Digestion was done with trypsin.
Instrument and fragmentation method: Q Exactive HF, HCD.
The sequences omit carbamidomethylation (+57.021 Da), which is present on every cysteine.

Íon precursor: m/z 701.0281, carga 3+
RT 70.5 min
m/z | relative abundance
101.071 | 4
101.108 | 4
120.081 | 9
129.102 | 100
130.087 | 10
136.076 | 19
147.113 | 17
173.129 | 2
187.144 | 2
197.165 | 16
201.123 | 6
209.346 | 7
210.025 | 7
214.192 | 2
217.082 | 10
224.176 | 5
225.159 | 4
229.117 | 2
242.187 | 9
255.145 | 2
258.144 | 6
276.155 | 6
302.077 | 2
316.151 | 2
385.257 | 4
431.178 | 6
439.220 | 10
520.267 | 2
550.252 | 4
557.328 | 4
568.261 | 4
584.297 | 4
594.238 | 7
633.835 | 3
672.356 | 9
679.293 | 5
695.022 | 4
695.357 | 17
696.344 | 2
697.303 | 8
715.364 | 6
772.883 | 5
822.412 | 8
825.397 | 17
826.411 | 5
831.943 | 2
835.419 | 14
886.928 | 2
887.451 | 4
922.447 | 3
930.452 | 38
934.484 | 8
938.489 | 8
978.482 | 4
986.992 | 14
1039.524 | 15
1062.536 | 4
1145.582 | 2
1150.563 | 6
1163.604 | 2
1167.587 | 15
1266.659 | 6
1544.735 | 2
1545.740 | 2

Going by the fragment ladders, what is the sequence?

For the precursor at m/z 701.0281 in charge state 3+, the neutral mass is 2100.062 Da.

The y ions, taken from the C-terminus, build up from water plus a proton (19.018):
y1 147.113: +128.095 = K
y2 276.155: +129.042 = E
y3 439.220: +163.065 = Y
y4 568.261: +129.041 = E
y5 697.303: +129.042 = E
y6 825.397: +128.094 = K
y7 938.489: +113.092 = L/I
y8 1039.524: +101.035 = T
y9 1167.587: +128.063 = Q
y10 1266.659: +99.072 = V
y12 1544.735: +278.076 = tentatively D + Y, or M + M(+15.99), order unknown
The last y ion falls 556.33 short of MH+, which corresponds to a gap, left open

b-ion series, N-terminus onward, starting at 1.007 (a proton):
b2 242.187: +241.180 = tentatively K + L/I, order unknown
b ion 557.328: +315.141 = tentatively E + W, order unknown
b ion 672.356: +115.028 = D
b ion 835.419: +163.063 = Y
b ion 934.484: +99.065 = V
b ion 1062.536: +128.052 = Q
b ion 1163.604: +101.068 = T

Sequence with mass gaps: [gap 241.180][gap 315.141]DYVQTLKEEYEK. L is written for L/I.

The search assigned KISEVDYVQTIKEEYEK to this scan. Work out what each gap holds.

KI accounts for the 241.180 gap (calc. 241.179).
SEV accounts for the 315.141 gap (calc. 315.143).
Its calculated mass is 2100.063 Da, and the precursor gives 2100.062.

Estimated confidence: 99%
Fragment matches: {"Q immonium": 101.071, "a1": 101.108, "y1-H2O": 129.102, "y1-NH3": 130.087, "Y immonium": 136.076, "y1": 147.113, "internal-IS-CO": 173.129, "internal-IS": 201.123, "a2": 214.192, "internal-SE": 217.082, "b2-H2O": 224.176, "b2-NH3": 225.159, "internal-EV": 229.117, "b2": 242.187, "y2-H2O": 258.144, "y2": 276.155, "internal-SEV": 316.151, "internal-SEVD": 431.178, "y3": 439.220, "y8++": 520.267, "y4-H2O": 550.252, "b5": 557.328, "y4": 568.261, "y9++": 584.297, "y10++": 633.835, "b6": 672.356, "y5-H2O": 679.293, "precursor-H2O+++": 695.022, "precursor-NH3+++": 695.357, "y5": 697.303, "y11++": 715.364, "y12++": 772.883, "y13++": 822.412, "y6": 825.397, "b14++": 831.943, "b7": 835.419, "y14++": 886.928, "y15++": 930.452, "b8": 934.484, "y7": 938.489, "y16-NH3++": 978.482, "y16++": 986.992, "y8": 1039.524, "b9": 1062.536, "b10-H2O": 1145.582, "y9-NH3": 1150.563, "b10": 1163.604, "y9": 1167.587, "y10": 1266.659, "y12": 1544.735, "y12 M+1": 1545.740}